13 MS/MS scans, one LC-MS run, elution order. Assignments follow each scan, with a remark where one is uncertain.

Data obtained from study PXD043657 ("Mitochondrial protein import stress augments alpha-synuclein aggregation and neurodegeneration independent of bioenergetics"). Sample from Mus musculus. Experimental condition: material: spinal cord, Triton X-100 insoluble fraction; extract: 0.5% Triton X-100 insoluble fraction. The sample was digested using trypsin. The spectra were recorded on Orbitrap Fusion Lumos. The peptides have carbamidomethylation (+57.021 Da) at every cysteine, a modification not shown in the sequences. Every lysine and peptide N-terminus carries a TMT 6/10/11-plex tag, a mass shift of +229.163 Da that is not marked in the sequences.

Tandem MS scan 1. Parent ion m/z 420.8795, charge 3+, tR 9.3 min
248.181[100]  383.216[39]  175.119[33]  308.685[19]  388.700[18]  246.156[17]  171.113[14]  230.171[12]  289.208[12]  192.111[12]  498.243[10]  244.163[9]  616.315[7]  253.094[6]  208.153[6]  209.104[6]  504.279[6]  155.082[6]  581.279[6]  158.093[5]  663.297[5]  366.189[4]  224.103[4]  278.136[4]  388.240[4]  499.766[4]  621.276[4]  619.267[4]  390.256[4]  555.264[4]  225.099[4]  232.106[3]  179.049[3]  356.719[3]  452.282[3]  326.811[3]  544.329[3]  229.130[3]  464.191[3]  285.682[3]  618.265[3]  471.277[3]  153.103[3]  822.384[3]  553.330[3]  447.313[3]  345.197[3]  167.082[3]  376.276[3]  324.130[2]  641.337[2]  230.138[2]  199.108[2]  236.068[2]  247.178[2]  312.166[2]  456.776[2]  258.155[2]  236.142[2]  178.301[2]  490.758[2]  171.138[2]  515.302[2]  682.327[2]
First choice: no peptide assigned

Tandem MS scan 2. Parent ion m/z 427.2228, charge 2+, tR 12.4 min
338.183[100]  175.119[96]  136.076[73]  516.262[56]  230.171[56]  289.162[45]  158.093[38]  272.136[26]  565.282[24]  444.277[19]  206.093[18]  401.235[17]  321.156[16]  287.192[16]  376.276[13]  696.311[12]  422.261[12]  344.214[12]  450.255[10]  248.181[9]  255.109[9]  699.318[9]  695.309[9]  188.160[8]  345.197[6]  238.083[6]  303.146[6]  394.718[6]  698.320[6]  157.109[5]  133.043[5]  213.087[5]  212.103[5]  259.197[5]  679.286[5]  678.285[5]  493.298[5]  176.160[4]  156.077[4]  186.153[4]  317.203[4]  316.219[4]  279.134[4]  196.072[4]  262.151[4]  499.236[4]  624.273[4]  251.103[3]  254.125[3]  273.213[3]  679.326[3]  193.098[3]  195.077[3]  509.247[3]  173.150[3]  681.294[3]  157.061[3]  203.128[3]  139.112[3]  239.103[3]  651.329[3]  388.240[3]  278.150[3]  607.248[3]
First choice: no confident match

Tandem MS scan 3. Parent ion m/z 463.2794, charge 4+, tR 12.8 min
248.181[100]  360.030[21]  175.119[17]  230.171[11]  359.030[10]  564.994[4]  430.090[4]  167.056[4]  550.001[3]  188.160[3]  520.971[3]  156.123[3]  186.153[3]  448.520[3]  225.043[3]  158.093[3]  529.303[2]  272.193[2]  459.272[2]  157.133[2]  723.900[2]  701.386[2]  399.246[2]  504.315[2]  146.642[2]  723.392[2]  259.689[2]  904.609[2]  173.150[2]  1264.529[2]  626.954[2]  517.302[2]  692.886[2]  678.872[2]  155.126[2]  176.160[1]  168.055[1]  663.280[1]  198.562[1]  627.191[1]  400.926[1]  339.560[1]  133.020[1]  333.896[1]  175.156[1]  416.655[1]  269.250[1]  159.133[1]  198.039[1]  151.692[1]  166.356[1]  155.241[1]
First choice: no confident match

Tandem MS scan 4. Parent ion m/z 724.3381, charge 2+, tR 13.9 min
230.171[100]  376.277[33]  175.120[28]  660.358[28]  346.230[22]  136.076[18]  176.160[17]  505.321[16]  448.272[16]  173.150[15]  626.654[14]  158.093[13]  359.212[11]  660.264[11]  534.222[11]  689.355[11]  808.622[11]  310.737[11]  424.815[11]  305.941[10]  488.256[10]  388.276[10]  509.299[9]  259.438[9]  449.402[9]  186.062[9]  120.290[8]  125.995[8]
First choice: no reliable match

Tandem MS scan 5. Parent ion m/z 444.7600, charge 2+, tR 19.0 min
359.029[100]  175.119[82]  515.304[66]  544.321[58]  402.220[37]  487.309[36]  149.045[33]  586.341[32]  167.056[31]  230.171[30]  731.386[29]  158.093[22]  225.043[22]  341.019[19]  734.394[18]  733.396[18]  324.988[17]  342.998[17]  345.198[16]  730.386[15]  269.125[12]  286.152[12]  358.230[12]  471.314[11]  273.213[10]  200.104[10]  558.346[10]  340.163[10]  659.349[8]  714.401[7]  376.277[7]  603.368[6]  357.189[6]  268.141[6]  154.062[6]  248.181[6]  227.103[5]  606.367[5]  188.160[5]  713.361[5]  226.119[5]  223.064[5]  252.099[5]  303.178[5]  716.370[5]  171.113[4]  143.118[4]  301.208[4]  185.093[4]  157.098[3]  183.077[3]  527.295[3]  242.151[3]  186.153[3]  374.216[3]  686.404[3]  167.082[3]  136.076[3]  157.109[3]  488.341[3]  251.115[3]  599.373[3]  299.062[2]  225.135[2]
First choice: no confident match

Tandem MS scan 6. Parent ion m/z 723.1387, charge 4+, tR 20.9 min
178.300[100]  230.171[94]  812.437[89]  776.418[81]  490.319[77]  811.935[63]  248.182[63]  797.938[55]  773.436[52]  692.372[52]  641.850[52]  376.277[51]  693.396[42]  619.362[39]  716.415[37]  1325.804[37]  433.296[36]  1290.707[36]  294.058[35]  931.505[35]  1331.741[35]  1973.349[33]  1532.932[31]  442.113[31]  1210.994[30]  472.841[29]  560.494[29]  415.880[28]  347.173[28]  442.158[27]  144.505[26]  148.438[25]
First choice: no confident match

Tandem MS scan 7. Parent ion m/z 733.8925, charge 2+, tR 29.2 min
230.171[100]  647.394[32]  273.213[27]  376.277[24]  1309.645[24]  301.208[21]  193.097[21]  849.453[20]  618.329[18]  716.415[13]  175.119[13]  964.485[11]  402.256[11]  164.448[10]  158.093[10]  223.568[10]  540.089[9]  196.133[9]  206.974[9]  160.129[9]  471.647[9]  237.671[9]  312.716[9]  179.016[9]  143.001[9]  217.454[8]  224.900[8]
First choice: not identified

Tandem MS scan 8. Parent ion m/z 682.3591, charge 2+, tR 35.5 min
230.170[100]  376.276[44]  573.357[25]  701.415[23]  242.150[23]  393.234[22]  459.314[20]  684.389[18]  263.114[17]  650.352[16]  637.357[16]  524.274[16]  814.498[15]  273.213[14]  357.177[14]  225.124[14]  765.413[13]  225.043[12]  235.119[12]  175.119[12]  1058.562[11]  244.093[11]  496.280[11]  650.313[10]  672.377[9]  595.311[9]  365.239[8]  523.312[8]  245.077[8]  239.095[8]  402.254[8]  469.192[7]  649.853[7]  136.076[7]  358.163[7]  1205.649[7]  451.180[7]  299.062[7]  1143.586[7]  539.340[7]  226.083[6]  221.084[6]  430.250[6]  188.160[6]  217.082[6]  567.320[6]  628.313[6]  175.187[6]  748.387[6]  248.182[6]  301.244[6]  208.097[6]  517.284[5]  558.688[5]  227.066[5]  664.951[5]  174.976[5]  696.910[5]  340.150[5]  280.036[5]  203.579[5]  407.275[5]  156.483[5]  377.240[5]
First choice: no peptide assigned

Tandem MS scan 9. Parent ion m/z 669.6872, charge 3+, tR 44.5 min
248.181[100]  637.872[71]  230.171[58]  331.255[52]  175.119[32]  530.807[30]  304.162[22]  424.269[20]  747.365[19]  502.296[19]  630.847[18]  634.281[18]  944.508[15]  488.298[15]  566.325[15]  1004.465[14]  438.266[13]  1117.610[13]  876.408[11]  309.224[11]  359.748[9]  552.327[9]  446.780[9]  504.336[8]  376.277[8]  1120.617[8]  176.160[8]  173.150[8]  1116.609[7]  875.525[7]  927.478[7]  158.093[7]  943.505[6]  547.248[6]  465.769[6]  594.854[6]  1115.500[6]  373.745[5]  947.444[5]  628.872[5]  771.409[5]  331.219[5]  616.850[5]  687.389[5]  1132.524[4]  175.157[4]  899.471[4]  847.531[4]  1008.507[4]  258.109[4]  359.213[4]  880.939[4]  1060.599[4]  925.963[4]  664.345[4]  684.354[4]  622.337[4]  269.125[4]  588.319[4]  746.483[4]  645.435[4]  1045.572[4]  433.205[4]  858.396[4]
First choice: EAESTELM[Oxidation]INIARER - less likely
Ion assignments: y1+ at 175.119; y2+ at 304.162; y9++ at 566.325; y10++ at 630.847; b1+ at 359.213; b5+ at 747.365; b6+ at 876.408; y1-NH3+ at 158.093; y10-NH3++ at 622.337; b6-H2O+ at 858.396; a1+ at 331.219; whole tag at 230.171

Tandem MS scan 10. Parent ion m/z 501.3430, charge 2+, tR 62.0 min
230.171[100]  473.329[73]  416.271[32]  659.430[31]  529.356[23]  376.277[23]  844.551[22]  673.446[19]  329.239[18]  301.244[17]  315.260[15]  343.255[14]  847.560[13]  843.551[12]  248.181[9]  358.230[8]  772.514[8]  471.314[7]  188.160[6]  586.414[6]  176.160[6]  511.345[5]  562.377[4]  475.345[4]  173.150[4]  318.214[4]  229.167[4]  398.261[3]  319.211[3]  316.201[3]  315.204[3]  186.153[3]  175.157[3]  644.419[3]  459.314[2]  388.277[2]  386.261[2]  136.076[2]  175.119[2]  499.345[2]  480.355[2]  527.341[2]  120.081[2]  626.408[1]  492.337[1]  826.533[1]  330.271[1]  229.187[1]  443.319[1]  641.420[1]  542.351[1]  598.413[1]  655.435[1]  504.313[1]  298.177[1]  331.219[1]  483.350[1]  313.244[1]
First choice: no reliable match

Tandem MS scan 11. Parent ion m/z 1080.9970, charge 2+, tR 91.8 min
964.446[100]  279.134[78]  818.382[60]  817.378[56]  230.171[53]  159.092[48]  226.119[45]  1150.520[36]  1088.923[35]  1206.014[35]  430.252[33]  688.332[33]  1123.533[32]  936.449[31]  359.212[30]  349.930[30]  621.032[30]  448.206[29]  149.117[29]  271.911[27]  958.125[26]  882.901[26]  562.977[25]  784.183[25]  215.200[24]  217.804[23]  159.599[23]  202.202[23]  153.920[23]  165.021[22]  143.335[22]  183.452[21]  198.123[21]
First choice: not identified

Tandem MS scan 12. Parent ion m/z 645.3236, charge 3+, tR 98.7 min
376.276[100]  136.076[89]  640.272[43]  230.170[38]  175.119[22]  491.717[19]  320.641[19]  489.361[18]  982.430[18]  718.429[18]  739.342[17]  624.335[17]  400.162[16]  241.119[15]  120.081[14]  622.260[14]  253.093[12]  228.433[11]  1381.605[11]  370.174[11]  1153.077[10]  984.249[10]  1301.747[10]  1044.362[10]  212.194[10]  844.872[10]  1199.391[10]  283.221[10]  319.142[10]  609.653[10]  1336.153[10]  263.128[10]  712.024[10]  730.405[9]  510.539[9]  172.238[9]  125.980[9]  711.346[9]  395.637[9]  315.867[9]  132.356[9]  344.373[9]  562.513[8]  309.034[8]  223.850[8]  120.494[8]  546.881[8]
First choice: none found

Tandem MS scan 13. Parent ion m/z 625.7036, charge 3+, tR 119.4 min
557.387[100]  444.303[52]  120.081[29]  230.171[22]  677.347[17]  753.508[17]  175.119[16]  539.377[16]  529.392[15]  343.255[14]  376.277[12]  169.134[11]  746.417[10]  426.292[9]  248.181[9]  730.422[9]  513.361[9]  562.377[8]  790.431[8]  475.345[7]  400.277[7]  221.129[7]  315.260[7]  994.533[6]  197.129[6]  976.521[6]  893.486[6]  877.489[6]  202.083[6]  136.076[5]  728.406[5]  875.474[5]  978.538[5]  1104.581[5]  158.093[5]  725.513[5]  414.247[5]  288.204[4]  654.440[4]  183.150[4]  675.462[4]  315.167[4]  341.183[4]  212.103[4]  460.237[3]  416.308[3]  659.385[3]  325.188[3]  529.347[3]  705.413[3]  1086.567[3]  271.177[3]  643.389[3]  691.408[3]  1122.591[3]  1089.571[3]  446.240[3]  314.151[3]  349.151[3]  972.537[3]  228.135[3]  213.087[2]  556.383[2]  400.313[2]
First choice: not identified